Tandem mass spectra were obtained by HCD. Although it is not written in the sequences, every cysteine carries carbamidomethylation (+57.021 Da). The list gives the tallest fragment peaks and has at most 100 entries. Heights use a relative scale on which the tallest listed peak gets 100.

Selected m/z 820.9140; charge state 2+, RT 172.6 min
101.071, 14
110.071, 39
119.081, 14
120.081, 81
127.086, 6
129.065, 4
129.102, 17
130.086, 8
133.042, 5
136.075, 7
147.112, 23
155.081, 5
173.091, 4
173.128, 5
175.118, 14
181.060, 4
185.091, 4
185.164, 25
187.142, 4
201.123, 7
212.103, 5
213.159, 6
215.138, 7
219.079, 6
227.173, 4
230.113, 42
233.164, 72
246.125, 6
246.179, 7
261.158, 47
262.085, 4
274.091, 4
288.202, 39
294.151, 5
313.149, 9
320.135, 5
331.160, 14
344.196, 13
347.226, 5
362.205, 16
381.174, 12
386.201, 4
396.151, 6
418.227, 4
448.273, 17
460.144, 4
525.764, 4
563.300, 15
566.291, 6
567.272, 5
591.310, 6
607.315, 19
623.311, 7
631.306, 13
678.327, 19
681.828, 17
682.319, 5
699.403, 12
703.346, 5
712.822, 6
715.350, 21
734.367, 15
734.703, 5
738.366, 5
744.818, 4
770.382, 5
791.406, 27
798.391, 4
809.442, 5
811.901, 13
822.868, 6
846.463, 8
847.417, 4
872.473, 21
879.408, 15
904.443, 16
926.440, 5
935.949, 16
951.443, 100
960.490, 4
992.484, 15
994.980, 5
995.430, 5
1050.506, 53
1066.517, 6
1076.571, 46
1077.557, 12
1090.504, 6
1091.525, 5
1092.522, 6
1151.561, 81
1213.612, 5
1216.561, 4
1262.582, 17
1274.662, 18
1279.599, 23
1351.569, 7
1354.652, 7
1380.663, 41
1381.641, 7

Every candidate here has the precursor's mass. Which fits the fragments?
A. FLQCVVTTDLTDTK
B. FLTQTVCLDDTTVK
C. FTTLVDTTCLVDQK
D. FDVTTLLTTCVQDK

Answer: B (FLTQTVCLDDTTVK). The matched b and y ions number 3 for A, 14 for B, 1 for C and 2 for D.

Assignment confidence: 99%
Fragment ions: 101.071 -> immonium Q; 120.081 -> immonium F; 129.102 -> y1-H2O; 130.086 -> y1-NH3; 133.042 -> immonium C(cam); 147.112 -> y1; 173.128 -> internal-TV-CO; 187.142 -> internal-LT-CO; 201.123 -> internal-TV; 212.103 -> internal-TQ-H2O; 215.138 -> internal-LT; 230.113 -> internal-TQ; 233.164 -> a2; 246.179 -> y2; 261.158 -> b2; 313.149 -> internal-TQT-H2O; 331.160 -> internal-TQT; 344.196 -> b3-H2O; 347.226 -> y3; 362.205 -> b3; 448.273 -> y4; 563.300 -> y5; 567.272 -> y10-H2O^2; 591.310 -> b5; 631.306 -> y11-H2O^2; 678.327 -> y6; 681.828 -> y12-H2O^2; 682.319 -> y12-NH3^2; 738.366 -> y13-H2O^2; 791.406 -> y7; 811.901 -> precursor-H2O^2; 951.443 -> y8; 1050.506 -> y9; 1151.561 -> y10; 1262.582 -> y11-NH3; 1380.663 -> y12